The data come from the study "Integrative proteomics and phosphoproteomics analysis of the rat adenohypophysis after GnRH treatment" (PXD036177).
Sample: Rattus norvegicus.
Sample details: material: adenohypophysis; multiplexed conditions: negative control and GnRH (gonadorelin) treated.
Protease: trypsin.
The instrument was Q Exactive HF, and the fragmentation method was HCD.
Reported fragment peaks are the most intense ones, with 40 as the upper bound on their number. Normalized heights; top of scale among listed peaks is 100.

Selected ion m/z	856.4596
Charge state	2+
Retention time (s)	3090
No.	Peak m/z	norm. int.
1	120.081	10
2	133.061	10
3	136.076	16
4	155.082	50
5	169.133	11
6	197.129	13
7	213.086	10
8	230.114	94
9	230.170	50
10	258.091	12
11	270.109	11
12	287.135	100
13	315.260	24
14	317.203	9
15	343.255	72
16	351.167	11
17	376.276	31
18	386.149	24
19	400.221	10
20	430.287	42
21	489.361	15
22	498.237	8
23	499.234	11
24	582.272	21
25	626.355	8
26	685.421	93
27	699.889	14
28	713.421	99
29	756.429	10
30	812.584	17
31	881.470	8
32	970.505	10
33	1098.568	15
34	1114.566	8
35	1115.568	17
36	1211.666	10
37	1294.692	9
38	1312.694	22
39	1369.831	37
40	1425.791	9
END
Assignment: [TMT6plex]-SLPWPC[Carbamidomethyl]QLTIGPN
Confidence in the match: confident, 99%
Precursor error: +4.7 ppm; Share of listed intensity explained: 66%; Bonds covered: 9 of 12
Annotation:
| m/z | ion |
|---|---|
| 133.061 | y1 |
| 230.114 | y2 |
| 287.135 | y3 |
| 400.221 | y4 |
| 317.203 | b1 |
| 430.287 | b2 |
| 713.421 | b4 |
| 970.505 | b6 |
| 1098.568 | b7 |
| 1312.694 | b9 |
| 1425.791 | b10 |
| 213.086 | y2-NH3 |
| 270.109 | y3-NH3 |
| 1294.692 | b9-H2O |
| 685.421 | a4 |
| 155.082 | int. GP |
| 258.091 | int. PC[Carbamidomethyl] |
| 386.149 | int. PC[Carbamidomethyl]Q |
| 499.234 | int. PC[Carbamidomethyl]QL |
| 230.170 | cleaved tag |